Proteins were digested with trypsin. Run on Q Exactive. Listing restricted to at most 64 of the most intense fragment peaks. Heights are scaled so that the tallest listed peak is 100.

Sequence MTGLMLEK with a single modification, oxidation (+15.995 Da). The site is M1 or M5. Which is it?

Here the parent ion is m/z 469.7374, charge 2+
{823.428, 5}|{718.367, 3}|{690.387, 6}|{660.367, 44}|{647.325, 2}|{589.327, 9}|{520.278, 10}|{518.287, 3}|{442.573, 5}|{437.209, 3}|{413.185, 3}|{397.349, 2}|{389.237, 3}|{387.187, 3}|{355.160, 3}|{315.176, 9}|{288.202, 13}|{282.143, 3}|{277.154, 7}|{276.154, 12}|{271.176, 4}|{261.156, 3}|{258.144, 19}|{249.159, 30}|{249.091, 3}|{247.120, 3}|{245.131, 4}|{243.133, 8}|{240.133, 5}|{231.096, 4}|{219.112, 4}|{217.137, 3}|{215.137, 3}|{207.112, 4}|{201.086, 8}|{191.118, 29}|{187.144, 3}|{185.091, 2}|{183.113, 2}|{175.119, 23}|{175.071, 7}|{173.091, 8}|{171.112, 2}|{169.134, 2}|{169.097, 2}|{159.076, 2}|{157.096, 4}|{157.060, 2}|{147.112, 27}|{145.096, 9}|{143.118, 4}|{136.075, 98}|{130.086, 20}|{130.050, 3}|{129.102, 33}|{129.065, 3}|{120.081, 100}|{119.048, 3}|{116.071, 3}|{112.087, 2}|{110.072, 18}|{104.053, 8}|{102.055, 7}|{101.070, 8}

site: M1 | peptide: M(ox)TGLMLEK. Looking at b2 at 249.091, y4 at 520.278 and y6 at 690.387, the match is with M1, not with M5.

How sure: 99%
Fragment assignments: {"102.055": "immonium E", "104.053": "immonium M", "129.102": "y1-H2O", "130.086": "y1-NH3", "147.112": "y1", "185.091": "b2-CH4SO", "249.091": "b2", "258.144": "y2-H2O", "276.154": "y2", "389.237": "y3", "520.278": "y4", "690.387": "y6"}